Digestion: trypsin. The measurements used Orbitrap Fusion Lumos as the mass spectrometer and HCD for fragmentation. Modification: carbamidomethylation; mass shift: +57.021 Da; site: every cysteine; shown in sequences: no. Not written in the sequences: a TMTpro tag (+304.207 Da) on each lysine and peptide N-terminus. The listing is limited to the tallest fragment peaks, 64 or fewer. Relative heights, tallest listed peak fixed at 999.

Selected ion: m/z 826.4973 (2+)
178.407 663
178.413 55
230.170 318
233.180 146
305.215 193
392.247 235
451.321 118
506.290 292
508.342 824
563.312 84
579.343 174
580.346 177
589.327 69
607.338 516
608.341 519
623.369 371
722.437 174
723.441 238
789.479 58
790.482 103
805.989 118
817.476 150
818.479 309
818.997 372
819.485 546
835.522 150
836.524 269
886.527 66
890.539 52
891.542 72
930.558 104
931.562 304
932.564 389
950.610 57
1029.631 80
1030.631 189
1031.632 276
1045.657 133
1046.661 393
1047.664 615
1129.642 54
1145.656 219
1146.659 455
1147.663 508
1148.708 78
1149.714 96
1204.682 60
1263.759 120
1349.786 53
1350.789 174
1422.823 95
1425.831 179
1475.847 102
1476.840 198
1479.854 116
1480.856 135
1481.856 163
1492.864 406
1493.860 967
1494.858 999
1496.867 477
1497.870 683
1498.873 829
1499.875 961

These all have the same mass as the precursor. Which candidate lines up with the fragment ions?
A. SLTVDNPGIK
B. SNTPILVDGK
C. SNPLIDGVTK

B fits best.

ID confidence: 0.99
Identified fragments: 305.215 (whole tag), 392.247 (b1), 451.321 (y1), 506.290 (b2), 508.342 (y2), 579.343 (a3), 589.327 (b3-H2O), 607.338 (b3), 623.369 (y3), 722.437 (y4), 789.479 (a5), 817.476 (b5), 835.522 (y5), 930.558 (b6), 1029.631 (b7), 1045.657 (y7)